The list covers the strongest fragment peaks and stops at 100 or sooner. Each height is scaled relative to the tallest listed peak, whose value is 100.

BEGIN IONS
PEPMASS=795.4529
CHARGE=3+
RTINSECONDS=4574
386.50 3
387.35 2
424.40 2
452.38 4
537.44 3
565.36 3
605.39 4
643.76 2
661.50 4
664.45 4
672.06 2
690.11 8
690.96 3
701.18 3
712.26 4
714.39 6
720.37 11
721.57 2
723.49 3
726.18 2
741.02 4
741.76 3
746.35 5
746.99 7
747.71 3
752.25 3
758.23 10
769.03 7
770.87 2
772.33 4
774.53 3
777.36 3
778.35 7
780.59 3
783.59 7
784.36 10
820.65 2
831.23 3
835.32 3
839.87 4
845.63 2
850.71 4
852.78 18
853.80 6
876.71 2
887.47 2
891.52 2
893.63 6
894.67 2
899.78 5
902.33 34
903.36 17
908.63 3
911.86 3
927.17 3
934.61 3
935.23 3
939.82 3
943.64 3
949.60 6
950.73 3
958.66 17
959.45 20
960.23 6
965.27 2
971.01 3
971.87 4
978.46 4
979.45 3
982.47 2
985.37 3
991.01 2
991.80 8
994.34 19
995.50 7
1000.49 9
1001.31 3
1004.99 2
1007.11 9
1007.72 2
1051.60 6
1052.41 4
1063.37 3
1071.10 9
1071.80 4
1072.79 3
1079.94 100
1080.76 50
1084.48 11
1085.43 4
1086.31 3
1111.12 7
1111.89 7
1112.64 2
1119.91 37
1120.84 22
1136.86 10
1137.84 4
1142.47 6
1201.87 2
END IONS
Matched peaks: y9 = 934.61, y16++ = 852.78, y17++ = 902.33, y18++ = 958.66, y19++ = 994.34, y21++ = 1079.94, y21+++ = 720.37, b9 = 893.63, b19++ = 1000.49, b21++ = 1084.48, b22++ = 1119.91, b9 isotope = 894.67
ID: LLGNAIVIVLGHHLGKDFTPAAQ, 99%
Modifications: none
Calculated monoisotopic mass: 2383.3376 Da
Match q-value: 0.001
Termini: one end was not made by the enzyme
Order not fixed by the main ion series: G3-N4, I8-V9, L10-L14, G15-T19, P20-A21

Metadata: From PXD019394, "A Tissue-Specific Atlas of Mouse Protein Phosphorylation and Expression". The sample analysed here came from Mus musculus. The sample: run type: fraction series; material: brain; extract: whole proteome, in-gel tryptic digest; fraction: 12. Peptides were produced with trypsin as the protease. Precursors were fragmented using CID; instrument: LTQ Orbitrap. Low-resolution MS/MS; allow 0.5 m/z on fragment masses.